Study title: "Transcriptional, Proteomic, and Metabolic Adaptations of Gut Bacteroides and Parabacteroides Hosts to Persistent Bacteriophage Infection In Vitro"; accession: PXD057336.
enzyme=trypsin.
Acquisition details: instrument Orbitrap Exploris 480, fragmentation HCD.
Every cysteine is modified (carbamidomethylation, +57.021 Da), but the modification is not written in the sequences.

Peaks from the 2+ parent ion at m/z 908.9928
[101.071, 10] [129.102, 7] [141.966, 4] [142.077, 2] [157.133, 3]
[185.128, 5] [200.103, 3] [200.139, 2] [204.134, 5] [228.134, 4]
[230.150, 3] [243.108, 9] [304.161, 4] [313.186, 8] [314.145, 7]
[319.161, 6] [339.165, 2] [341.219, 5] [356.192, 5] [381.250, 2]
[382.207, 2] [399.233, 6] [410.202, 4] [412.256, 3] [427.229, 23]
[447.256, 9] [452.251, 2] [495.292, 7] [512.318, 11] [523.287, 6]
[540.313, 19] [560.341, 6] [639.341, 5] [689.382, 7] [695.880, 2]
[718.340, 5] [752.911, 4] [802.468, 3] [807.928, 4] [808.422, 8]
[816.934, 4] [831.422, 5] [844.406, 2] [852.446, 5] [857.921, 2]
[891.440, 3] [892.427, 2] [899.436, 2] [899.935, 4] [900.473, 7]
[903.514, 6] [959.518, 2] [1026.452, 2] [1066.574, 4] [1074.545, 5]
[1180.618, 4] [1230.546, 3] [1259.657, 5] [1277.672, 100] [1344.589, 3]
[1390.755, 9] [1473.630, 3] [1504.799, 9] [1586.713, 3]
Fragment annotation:
204.134 y2 +GK
319.161 y3 +D
447.256 y4 +K
560.341 y5 +I
689.382 y6 +E
802.468 y7 +I
903.514 y8 +T
1066.574 y9 +Y
1180.618 y10 +N
1277.672 y11 +P
639.341 y11 2+
1390.755 y12 +L
695.880 y12 2+
1504.799 y13 +N
816.934 y14 2+ +Q
852.446 y15 2+ +A
185.128 b2 +IA
313.186 b3 +Q
427.229 b4 +N
540.313 b5 +L
129.102 y1-H2O
1259.657 y11-H2O
807.928 y14-H2O 2+
808.422 y14-NH3 2+
410.202 b4-NH3
523.287 b5-NH3
157.133 a2
399.233 a4
512.318 a5
900.473 prec-NH3 2+
200.103 int(AQ)
200.139 int(NL-CO)
228.134 int(NL)
243.108 int(QN)
314.145 int(AQN)
356.192 int(QNL)
718.340 int(PNYTIE)
101.071 Imm-Q
ID: IAQNLPNYTIEIKDGK, 0.99
Chemical formula: C81H133N21O26; Monoisotopic mass: 1815.9731 Da; Mass error: -1.1 ppm; Intensity explained: 81%; Bonds covered: 14 of 15; Residues whose order the peaks leave open: G15-K16